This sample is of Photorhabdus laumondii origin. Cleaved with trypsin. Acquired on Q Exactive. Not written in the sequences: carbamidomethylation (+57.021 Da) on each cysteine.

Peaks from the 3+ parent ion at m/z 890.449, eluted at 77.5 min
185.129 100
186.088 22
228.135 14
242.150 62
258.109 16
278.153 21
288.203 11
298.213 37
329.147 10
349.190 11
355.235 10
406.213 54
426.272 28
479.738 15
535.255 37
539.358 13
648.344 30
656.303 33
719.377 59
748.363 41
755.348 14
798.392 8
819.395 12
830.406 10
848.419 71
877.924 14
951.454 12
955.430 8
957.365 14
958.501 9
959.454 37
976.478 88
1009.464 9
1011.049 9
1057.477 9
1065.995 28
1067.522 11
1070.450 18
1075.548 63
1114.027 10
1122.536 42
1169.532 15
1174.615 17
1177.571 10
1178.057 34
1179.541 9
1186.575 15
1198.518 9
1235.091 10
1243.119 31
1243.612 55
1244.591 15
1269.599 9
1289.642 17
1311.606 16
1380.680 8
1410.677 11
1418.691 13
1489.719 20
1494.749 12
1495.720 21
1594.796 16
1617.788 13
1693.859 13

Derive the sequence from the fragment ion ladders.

The neutral mass is 2668.325 Da for the 3+ precursor at m/z 890.449.

The y series goes from the C-terminus, and its starting value is water plus a proton (19.018):
y2 278.153: +259.135 = a mass that would fit K + M
y3 349.190: +71.037 = A
y4 406.213: +57.023 = G
y5 535.255: +129.042 = E
y6 648.344: +113.089 = L/I
y7 719.377: +71.033 = A
y8 848.419: +129.042 = E
y9 976.478: +128.059 = Q
y10 1075.548: +99.070 = V
y11 1174.615: +99.067 = V
y12 1289.642: +115.027 = D
y13 1418.691: +129.049 = E
y14 1489.719: +71.028 = A
y15 1617.788: +128.069 = Q
How far from the last y ion to MH+? 1051.54 = a gap, not read here

Reading the b ions from the N-terminus, with a proton (1.007) as the start:
b2 185.129: +184.122 = a mass that would fit A + L/I
b3 298.213: +113.084 = L/I
b4 426.272: +128.059 = Q
b5 539.358: +113.086 = L/I
b? 1495.720: +956.362 = a gap, not read here
b? 1594.796: +99.076 = V
b? 1693.859: +99.063 = V

From b 539.358, y 1617.788 and the neutral mass: 513.19 = a gap, not read here

Combined: {184.122}LQL{513.19}QAEDVVQEALEGA{259.135}. These steps give only the mass of each gap. Each L may be isoleucine.

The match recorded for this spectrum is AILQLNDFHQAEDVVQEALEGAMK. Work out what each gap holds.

Gap 184.122 -> AI (184.121)
Gap 513.19 -> NDFH (513.197)
Gap 259.135 -> MK (259.135)
The peptide's calculated mass is 2668.317 Da.

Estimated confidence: secure
Fragment ions: y2 278.153, y3 349.190, y4 406.213, y5 535.255, y6 648.344, y7 719.377, y8 848.419, y9 976.478, y10 1075.548, y11 1174.615, y12 1289.642, y13 1418.691, y14 1489.719, y15 1617.788, y16(2+) 877.924, y17(2+) 951.454, y19(2+) 1065.995, y20(2+) 1122.536, y21(2+) 1186.575, b2 185.129, b3 298.213, b4 426.272, b5 539.358, b13 1495.720, b13(2+) 748.363, b14 1594.796, b15 1693.859, y8-H2O 830.406, y9-NH3 959.454, y9-H2O(2+) 479.738, y19-NH3(2+) 1057.477, y20-NH3(2+) 1114.027, y21-NH3(2+) 1178.057, int(LN) 228.135, int(LQ) 242.150, int(QE) 258.109, int(QAE) 329.147, int(ILQ) 355.235